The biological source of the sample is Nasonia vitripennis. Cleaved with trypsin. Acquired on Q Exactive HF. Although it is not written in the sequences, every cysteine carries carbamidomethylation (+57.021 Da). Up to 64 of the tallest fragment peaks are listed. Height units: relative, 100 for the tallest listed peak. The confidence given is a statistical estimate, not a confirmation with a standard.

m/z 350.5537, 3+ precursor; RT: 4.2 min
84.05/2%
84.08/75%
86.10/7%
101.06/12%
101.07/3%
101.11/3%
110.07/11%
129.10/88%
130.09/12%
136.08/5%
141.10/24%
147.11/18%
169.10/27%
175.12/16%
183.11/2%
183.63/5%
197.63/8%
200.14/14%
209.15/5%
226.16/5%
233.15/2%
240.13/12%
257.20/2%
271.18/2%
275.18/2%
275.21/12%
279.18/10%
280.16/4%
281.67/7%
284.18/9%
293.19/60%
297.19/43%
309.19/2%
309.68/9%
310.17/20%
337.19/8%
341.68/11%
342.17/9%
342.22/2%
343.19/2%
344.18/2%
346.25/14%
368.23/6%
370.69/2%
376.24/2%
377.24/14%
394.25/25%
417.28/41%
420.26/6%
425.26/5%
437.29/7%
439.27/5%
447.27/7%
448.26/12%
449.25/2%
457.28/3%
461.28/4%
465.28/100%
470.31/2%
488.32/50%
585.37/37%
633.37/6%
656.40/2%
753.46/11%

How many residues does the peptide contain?
It contains 11 residues.

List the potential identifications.
* KPAPAPAAAKK (99%)

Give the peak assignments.
84.08 [Imm-K-NH3], 101.11 [a(1)+], 129.10 [y(1)-H2O+], 130.09 [y(1)-NH3+], 141.10 [int PA-CO], 147.11 [y(1)+], 169.10 [int PA], 197.63 [b(4)++], 200.14 [int AK], 209.15 [y(4)++], 226.16 [b(2)+], 233.15 [b(5)++], 240.13 [int APA], 257.20 [y(2)-H2O+], 271.18 [int AAK], 275.21 [y(2)+], 279.18 [b(3)-H2O+], 280.16 [b(3)-NH3+], 281.67 [b(6)++], 293.19 [y(6)++], 297.19 [b(3)+], 337.19 [int PAPA], 342.22 [int AAAK], 346.25 [y(3)+], 376.24 [b(4)-H2O+], 377.24 [y(8)++], 394.25 [b(4)+], 417.28 [y(4)+], 437.29 [a(5)+], 439.27 [int PAAAK], 447.27 [b(5)-H2O+], 448.26 [b(5)-NH3+], 461.28 [y(10)++], 465.28 [b(5)+], 488.32 [y(5)+], 585.37 [y(6)+], 633.37 [b(7)+], 753.46 [y(8)+]

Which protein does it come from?
Large ribosomal subunit protein uL23 N-terminal domain-containing protein (100119686, A0A7M7M2D1), residues 47 to 57.

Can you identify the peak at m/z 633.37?
You are looking at b(7)+ at m/z 633.37, which corresponds to the first 7 residues (KPAPAPA), charge 1+.

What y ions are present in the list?
y1, y2, y3, y4, y5, y6, y8 and y10.

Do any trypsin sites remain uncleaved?
1; cleavage was missed after K10.